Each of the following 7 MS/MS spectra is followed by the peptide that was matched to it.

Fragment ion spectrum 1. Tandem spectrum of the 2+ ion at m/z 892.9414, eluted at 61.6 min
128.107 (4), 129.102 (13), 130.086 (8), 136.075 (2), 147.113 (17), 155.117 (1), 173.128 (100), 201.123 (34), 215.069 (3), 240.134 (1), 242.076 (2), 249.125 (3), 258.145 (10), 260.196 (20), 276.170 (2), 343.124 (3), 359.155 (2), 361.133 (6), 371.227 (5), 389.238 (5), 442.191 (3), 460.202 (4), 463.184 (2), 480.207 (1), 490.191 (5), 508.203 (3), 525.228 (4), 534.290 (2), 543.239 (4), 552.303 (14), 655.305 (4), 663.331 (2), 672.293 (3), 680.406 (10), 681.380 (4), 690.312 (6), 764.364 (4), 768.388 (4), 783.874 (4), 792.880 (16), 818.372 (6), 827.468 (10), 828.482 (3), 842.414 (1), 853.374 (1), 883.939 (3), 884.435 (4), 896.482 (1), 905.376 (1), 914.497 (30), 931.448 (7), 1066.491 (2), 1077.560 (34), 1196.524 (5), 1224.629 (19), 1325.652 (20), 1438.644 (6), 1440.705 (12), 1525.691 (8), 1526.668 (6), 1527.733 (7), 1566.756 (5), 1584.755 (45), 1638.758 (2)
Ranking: {"TVGSDTFYSFKYEIK": "99%"}
PTMs: none
Identified fragments:
129.102  y1-H2O
130.086  y1-NH3
136.075  immonium Y
147.113  y1
173.128  a2
201.123  b2
240.134  b3-H2O
249.125  internal-TF
258.145  b3
260.196  y2
276.170  internal-FK
359.155  internal-VGSD
361.133  internal-GSDT
371.227  y3-H2O
389.238  y3
442.191  b5-H2O
460.202  b5
534.290  y4-H2O
543.239  b6-H2O
552.303  y4
690.312  b7-H2O
764.364  y12(2+)
783.874  y13-H2O(2+)
792.880  y13(2+)
827.468  y6
842.414  y14(2+)
853.374  b8-H2O
883.939  parent-H2O(2+)
884.435  parent-NH3(2+)
896.482  y7-H2O
914.497  y7
1077.560  y8
1224.629  y9
1440.705  y11
1525.691  b13
1527.733  y12
1566.756  y13-H2O
1584.755  y13
1638.758  b14

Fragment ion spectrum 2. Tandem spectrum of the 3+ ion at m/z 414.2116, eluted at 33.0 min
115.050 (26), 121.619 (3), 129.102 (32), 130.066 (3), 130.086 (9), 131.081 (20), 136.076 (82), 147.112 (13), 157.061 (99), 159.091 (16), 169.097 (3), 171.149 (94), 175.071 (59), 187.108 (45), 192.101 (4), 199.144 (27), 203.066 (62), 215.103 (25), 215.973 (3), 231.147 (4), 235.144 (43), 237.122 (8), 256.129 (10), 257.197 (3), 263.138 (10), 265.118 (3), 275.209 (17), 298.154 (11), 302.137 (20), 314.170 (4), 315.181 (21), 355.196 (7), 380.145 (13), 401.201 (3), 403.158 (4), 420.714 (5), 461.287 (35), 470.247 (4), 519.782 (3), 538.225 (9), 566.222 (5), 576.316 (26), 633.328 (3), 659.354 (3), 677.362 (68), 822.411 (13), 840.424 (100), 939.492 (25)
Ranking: {"SDVVYTDWKK": "99%"}
PTMs: none
Identified fragments:
129.102  y1-H2O
130.086  y1-NH3
136.076  immonium Y
147.112  y1
159.091  immonium W
171.149  internal-VV-CO
175.071  a2
187.108  internal-DV-CO
199.144  internal-VV
203.066  b2
215.103  internal-DV
231.147  y3(2+)
235.144  internal-VY-CO
237.122  internal-YT-CO
257.197  y2-H2O
263.138  internal-VY
265.118  internal-YT
275.209  y2
302.137  b3
314.170  internal-DVV
315.181  internal-WK
380.145  internal-YTD
401.201  b4
403.158  internal-TDW
420.714  y6(2+)
461.287  y3
470.247  y7(2+)
519.782  y8(2+)
566.222  internal-YTDW
576.316  y4
659.354  y5-H2O
677.362  y5
822.411  y6-H2O
840.424  y6
939.492  y7

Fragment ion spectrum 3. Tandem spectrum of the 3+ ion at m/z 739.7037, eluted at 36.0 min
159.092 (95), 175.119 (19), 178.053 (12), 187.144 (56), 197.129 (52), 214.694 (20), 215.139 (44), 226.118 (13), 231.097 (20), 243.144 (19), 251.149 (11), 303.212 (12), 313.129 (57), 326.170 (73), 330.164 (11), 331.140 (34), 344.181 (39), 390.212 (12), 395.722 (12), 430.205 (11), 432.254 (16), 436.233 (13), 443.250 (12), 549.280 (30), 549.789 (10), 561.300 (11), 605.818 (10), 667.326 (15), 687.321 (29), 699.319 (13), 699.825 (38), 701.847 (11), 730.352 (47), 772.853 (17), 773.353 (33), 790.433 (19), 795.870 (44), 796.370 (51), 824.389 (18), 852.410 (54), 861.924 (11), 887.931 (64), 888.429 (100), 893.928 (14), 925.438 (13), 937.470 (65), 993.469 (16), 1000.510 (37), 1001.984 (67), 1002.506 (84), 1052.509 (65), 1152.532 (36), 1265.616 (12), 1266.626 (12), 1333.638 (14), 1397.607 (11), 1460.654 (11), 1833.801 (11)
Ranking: {"ITEVALMGHLSC[Carbamidomethyl]DTKEERK": "99%"}
PTMs: carbamidomethylation on C12
Identified fragments:
187.144  a2
197.129  b2-H2O
215.139  b2
231.097  internal-TE
251.149  internal-HL
303.212  y2
326.170  b3-H2O
330.164  internal-TEV
344.181  b3
395.722  y6(2+)
432.254  y3
443.250  b4
561.300  y4
701.847  y11(2+)
730.352  y12(2+)
790.433  y6
795.870  y13(2+)
796.370  y13(2+)+i
852.410  y14(2+)
887.931  y15(2+)
888.429  y7-NH3
937.470  y16(2+)
993.469  y17-NH3(2+)
1001.984  y17(2+)
1052.509  y18(2+)
1152.532  y9
1265.616  y10
1266.626  y10+i

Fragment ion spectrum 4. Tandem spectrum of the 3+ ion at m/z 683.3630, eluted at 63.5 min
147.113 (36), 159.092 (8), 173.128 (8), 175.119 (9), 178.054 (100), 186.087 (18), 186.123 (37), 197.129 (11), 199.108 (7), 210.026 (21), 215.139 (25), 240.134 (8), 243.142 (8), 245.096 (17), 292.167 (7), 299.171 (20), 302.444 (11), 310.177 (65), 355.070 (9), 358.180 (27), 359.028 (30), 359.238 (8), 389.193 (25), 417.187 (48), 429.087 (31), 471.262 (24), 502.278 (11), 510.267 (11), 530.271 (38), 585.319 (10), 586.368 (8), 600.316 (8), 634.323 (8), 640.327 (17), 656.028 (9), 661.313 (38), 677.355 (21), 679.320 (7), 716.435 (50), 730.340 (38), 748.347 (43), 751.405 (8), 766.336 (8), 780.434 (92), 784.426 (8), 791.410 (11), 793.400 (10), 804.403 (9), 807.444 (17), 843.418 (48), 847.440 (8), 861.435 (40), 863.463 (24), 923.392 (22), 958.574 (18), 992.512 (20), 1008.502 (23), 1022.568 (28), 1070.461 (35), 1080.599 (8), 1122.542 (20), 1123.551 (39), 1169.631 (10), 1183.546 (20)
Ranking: {"EPAHLMSLFGGKPM[Oxidation]IIYK": "90%"}
PTMs: oxidation on M14
Identified fragments:
147.113  y1
199.108  a2
292.167  y2-H2O
310.177  y2
358.180  internal-PM[Oxidation]I
417.187  b4-H2O
471.262  internal-PM[Oxidation]II
530.271  b5-H2O
585.319  y10(2+)
634.323  internal-PM[Oxidation]IIY
661.313  b6-H2O
677.355  parent-H2O(3+)
679.320  b6
716.435  y6-CH4SO
748.347  b7-H2O
780.434  y6
804.403  b15-H2O(2+)
807.444  y14(2+)
861.435  b8-H2O
958.574  y9-CH4SO
1008.502  b9-H2O
1022.568  y9
1122.542  b11-H2O
1169.631  y10

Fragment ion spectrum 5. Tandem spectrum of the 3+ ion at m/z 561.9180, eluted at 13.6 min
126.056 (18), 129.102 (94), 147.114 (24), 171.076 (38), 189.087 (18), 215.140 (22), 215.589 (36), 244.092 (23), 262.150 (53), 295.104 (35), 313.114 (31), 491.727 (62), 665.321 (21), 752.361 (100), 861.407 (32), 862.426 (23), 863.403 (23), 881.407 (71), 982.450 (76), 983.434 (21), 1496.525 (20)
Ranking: {"ESNEELTESC[Carbamidomethyl]ETKK": "90%"}
PTMs: carbamidomethylation on C10
Identified fragments:
129.102  y1-H2O
147.114  y1
189.087  a2
215.140  internal-LT
244.092  internal-NE
313.114  b3-H2O
491.727  y8(2+)
665.321  y5
752.361  y6
863.403  y7-H2O
881.407  y7
982.450  y8

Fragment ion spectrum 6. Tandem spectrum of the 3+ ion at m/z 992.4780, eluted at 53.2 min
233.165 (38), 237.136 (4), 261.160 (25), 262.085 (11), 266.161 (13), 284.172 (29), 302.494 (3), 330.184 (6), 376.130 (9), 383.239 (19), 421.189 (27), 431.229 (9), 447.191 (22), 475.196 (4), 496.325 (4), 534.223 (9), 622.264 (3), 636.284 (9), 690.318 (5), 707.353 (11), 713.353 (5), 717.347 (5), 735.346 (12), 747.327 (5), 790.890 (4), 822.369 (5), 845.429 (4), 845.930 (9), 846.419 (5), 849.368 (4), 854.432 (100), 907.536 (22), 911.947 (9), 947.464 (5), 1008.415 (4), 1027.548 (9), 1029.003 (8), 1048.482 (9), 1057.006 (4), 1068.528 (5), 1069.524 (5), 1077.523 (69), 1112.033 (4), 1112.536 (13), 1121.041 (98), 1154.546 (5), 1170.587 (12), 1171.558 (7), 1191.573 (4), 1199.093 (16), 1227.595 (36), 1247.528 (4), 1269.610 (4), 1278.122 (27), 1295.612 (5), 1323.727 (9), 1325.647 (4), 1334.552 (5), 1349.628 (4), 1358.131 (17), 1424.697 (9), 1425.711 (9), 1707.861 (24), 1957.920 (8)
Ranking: {"FLC[Carbamidomethyl]TGGVSPYADPNTC[Carbamidomethyl]RGDSGGPLIVHK": "99%"}
PTMs: carbamidomethylation on C3 and carbamidomethylation on C16
Identified fragments:
233.165  a2
237.136  internal-VH
261.160  b2
262.085  internal-C[Carbamidomethyl]T
266.161  y2-H2O
284.172  y2
376.130  internal-NTC[Carbamidomethyl]
383.239  y3
421.189  b3
496.325  y4
636.284  b6
707.353  a7
717.347  b7-H2O
735.346  b7
845.429  y16-H2O(2+)
845.930  y16-NH3(2+)
854.432  y16(2+)
907.536  y9
911.947  y17(2+)
947.464  y18(2+)
1029.003  y19(2+)
1068.528  y20-H2O(2+)
1077.523  y20(2+)
1112.033  y21-H2O(2+)
1112.536  y21-NH3(2+)
1121.041  y21(2+)
1170.587  y22(2+)
1199.093  y23(2+)
1227.595  y24(2+)
1269.610  y25-NH3(2+)
1278.122  y25(2+)
1349.628  y26-NH3(2+)
1358.131  y26(2+)
1707.861  y16

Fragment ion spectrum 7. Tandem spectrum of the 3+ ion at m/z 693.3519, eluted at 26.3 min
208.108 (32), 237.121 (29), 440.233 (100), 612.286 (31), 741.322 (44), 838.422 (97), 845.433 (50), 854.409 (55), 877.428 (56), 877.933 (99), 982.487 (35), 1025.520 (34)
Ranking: {"QPVPGQQM[Oxidation]TLKIEGDHGAR": "90%"}
PTMs: oxidation on M8
Identified fragments:
208.108  b2-H2O
440.233  y4
612.286  y6
741.322  y7
845.433  y16-CH4SO(2+)
854.409  y8
877.428  y16(2+)
877.933  y16(2+)+i
982.487  y9

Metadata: Species of origin: Homo sapiens. The digesting enzyme was trypsin. Tandem mass spectra were obtained on Q Exactive HF.